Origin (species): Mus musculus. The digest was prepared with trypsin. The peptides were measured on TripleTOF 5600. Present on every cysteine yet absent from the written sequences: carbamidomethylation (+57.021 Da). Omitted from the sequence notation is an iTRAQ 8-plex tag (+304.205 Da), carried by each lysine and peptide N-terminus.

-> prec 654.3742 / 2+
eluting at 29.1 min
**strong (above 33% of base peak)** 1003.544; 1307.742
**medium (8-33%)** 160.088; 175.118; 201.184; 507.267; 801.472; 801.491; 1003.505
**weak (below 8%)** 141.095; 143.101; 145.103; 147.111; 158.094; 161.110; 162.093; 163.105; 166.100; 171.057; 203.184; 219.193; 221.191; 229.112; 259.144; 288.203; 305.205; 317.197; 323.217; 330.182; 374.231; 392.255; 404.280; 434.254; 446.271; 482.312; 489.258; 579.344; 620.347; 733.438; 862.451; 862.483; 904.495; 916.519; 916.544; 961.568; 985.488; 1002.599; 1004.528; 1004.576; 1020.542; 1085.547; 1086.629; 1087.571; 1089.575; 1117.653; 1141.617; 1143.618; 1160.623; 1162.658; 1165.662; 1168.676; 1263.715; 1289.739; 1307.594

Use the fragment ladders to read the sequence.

Converting the precursor at m/z 654.3742 (2+) to neutral mass gives 1306.734 Da.

y series read C-terminus first; origin at water plus a proton (19.018):
y1 175.118: +156.100 = R
y ion 446.271: +271.153 = residues not identified by this step
y ion 801.491: +355.220 = residues not identified by this step
y ion 916.519: +115.028 = D
Step from the final y ion to the whole peptide (MH+): 391.22 = S with the terminal +304.21

b series, read from the N-terminus, starting from a proton (1.007):
b2 507.267: +506.260 = a gap that fits D + S, after taking off the terminal +304.21 (order open)
b3 620.347: +113.080 = L/I
b4 733.438: +113.091 = L/I
b5 862.483: +129.045 = E
b6 961.568: +99.085 = V
The last b ion falls 328.16 short of MH+ minus water, which corresponds to residues not identified by this step

b 961.568 plus y 175.118 differs from the neutral mass plus two protons by 172.06 = a gap that fits D + G (order open)

Sequence with mass gaps: SDLLEV[172.06 Da]R. Leu and Ile weigh the same, so both are written L.

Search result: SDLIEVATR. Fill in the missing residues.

172.06 Da is AT, whose residues add up to 172.085.
The whole peptide comes to 1306.740 Da, against 1306.734 measured.

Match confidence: very strong
Annotation: 158.09 = y(1)-NH3, 175.12 = y(1), 259.14 = y(2)-NH3, 330.18 = y(3)-NH3, 446.27 = y(4), 489.26 = b(2)-H2O, 507.27 = b(2), 620.35 = b(3), 733.44 = b(4), 801.49 = y(7), 862.48 = b(5), 916.52 = y(8), 961.57 = b(6), 1307.74 = precursor